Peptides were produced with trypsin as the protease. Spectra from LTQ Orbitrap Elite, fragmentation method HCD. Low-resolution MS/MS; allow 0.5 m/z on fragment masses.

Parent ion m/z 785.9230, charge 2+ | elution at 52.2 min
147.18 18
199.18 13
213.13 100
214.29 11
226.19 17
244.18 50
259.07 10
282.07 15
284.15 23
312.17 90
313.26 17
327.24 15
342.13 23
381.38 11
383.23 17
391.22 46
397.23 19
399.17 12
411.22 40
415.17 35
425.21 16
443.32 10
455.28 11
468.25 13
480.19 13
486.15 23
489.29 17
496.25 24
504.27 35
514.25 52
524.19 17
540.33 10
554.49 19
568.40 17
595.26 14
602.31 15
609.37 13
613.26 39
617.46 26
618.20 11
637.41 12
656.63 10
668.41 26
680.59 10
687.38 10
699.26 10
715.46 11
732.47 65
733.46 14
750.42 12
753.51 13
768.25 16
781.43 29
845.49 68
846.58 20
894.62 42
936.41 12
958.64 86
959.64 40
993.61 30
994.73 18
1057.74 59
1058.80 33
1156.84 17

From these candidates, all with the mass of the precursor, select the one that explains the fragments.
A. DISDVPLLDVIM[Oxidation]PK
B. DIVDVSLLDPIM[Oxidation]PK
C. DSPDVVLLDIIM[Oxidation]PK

Candidate C: DSPDVVLLDIIM[Oxidation]PK. Tally of matched b and y ions: 4 for A, 6 for B and 14 for C.

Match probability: 0.99
Identified fragments:
m/z 147.18: y1
m/z 226.19: y2-H2O
m/z 244.18: y2
m/z 282.07: b3-H2O
m/z 391.22: y3
m/z 397.23: b4-H2O
m/z 415.17: b4
m/z 496.25: b5-H2O
m/z 504.27: y4
m/z 514.25: b5
m/z 595.26: b6-H2O
m/z 613.26: b6
m/z 617.46: y5
m/z 732.47: y6
m/z 733.46: y6 M+1
m/z 845.49: y7
m/z 846.58: y7 M+1
m/z 936.41: b9-H2O
m/z 958.64: y8
m/z 959.64: y8 M+1
m/z 1057.74: y9
m/z 1058.80: y9 M+1
m/z 1156.84: y10